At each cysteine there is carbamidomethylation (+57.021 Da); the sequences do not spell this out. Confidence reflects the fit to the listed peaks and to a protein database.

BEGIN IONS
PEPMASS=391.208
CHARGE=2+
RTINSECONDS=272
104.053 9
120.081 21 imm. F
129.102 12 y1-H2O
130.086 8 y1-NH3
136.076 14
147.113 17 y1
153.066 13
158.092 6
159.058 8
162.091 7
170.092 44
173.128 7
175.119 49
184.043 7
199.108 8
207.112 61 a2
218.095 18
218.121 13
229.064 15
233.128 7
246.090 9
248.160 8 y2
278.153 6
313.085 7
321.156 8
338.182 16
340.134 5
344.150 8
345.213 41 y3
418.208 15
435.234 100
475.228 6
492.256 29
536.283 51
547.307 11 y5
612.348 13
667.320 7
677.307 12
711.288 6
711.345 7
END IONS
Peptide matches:
1. SFTTPTK: 95%
Mods: none | Theoretical neutral mass: 780.4018 Da | Intensity explained: 25% | Stretches of unproven order: S1-F2

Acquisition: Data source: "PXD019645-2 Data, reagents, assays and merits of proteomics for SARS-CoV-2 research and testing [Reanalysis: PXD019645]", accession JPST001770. Digestion was done with trypsin. Data were collected on Orbitrap Fusion Lumos.